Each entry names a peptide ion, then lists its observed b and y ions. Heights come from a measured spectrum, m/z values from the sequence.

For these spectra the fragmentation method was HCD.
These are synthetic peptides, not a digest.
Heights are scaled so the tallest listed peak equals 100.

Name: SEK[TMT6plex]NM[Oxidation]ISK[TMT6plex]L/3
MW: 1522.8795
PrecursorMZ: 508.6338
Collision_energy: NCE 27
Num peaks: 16
132.102 3 y(1)
217.082 5 b(2)
287.674 3 b(3)^2
344.695 11 b(4)^2
345.242 2 y(4)^2
418.213 48 b(5)^2
474.755 15 b(6)^2
475.781 4 y(6)^2
489.360 23 y(2)
518.271 4 b(7)^2
574.340 9 b(3)
576.392 100 y(3)
654.410 5 y(7)^2
688.383 7 b(4)
689.476 34 y(4)
835.418 4 b(5)

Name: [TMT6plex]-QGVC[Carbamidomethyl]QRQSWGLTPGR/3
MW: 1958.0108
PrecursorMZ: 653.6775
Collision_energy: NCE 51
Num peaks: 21
165.100 3 y(3)^2
175.119 99 y(1)
232.140 10 y(2)
272.166 6 y(5)^2
329.193 56 y(3)
358.229 54 b(1)
415.250 100 b(2)
430.241 10 y(4)
479.758 10 b(6)^2
514.319 65 b(3)
543.325 6 y(5)
587.303 5 b(8)^2
600.346 23 y(6)
674.349 18 b(4)
708.854 2 b(10)^2
786.426 8 y(7)
801.402 6 y(14)^2
802.408 12 b(5)
873.458 7 y(8)
958.509 3 b(6)
1001.516 5 y(9)

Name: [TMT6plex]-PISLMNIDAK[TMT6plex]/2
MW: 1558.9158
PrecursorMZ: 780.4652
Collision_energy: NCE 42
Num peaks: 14
327.223 9 b(1)
376.276 71 y(1)
440.307 53 b(2)
447.313 100 y(2)
527.339 66 b(3)
562.340 20 y(3)
640.423 34 b(4)
675.424 8 y(4)
789.467 15 y(5)
885.507 33 b(6)
920.507 18 y(6)
998.591 9 b(7)
1113.618 21 b(8)
1120.623 10 y(8)

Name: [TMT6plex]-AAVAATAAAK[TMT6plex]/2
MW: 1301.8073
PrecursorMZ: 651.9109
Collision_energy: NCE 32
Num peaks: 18
301.207 60 b(1)
372.244 79 b(2)
376.276 56 y(1)
447.313 47 y(2)
471.313 99 b(3)
518.350 46 y(3)
542.350 83 b(4)
589.387 51 y(4)
613.387 65 b(5)
690.435 59 y(5)
714.435 38 b(6)
761.472 63 y(6)
785.472 34 b(7)
832.509 100 y(7)
856.509 39 b(8)
927.546 26 b(9)
931.577 46 y(8)
1002.615 44 y(9)

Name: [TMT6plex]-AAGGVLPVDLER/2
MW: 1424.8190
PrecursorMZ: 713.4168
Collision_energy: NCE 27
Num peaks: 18
175.119 42 y(1)
301.207 37 b(1)
304.162 4 y(2)
372.244 25 b(2)
417.246 100 y(3)
429.266 9 b(3)
486.287 7 b(4)
532.273 4 y(4)
585.356 23 b(5)
698.440 66 b(6)
728.394 21 y(6)
841.478 14 y(7)
894.561 5 b(8)
940.546 4 y(8)
997.568 4 y(9)
1009.588 47 b(9)
1054.589 15 y(10)
1125.626 17 y(11)

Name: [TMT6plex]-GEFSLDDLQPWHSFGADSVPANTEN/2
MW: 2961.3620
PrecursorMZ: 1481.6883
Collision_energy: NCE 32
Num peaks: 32
262.103 1 y(2)
287.192 2 b(1)
416.234 9 b(2)
477.194 4 y(4)
563.303 6 b(3)
645.284 100 y(6)
650.335 7 b(4)
744.352 5 y(7)
763.419 6 b(5)
827.907 9 b(12)^2
831.384 1 y(8)
871.423 7 b(13)^2
878.446 24 b(6)
944.957 3 b(14)^2
973.468 5 b(15)^2
993.473 34 b(7)
1008.986 6 b(16)^2
1066.500 25 b(17)^2
1106.557 13 b(8)
1110.016 14 b(18)^2
1159.550 16 b(19)^2
1208.076 2 b(20)^2
1234.615 42 b(9)
1243.595 4 b(21)^2
1300.616 3 b(22)^2
1308.570 1 y(13)
1331.668 1 b(10)
1415.661 3 b(24)^2
1445.629 2 y(14)
1517.747 4 b(11)
1654.806 2 b(12)
1728.761 1 y(16)

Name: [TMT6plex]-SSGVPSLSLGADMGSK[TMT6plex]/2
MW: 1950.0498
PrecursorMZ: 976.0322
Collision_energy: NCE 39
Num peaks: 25
317.202 19 b(1)
376.276 30 y(1)
404.234 17 b(2)
461.256 100 b(3)
463.308 13 y(2)
520.329 24 y(3)
560.324 84 b(4)
651.370 51 y(4)
657.377 3 b(5)
696.374 1 y(12)^2
744.409 13 b(6)
766.397 14 y(5)
837.434 7 y(6)
857.493 7 b(7)
894.455 25 y(7)
944.525 9 b(8)
1007.539 9 y(8)
1057.609 3 b(9)
1094.571 12 y(9)
1114.631 2 b(10)
1185.668 2 b(11)
1207.655 4 y(10)
1294.687 3 y(11)
1300.695 4 b(12)
1391.740 18 y(12)

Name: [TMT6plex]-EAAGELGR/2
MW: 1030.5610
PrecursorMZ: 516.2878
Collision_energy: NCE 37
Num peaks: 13
175.119 61 y(1)
232.140 4 y(2)
345.224 43 y(3)
359.213 27 b(1)
430.250 17 b(2)
501.287 18 b(3)
531.289 9 y(5)
558.308 28 b(4)
602.326 14 y(6)
673.363 40 y(7)
687.351 100 b(5)
800.435 20 b(6)
857.457 18 b(7)

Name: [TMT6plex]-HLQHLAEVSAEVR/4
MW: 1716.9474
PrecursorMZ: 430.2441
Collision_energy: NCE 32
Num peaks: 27
175.119 24 y(1)
184.118 1 b(1)^2
237.637 2 y(4)^2
274.187 47 y(2)
281.153 3 y(5)^2
286.843 3 b(5)^3
304.690 4 b(3)^2
310.522 5 b(6)^3
353.536 8 b(7)^3
367.229 10 b(1)
373.219 100 b(4)^2
403.230 42 y(3)
415.570 2 b(9)^3
429.761 68 b(5)^2
465.280 63 b(6)^2
474.267 44 y(4)
480.313 14 b(2)
515.286 1 b(12)^3
529.801 73 b(7)^2
561.299 66 y(5)
579.335 6 b(8)^2
608.372 39 b(3)
622.851 3 b(9)^2
660.367 6 y(6)
745.431 15 b(4)
789.410 3 y(7)
858.515 2 b(5)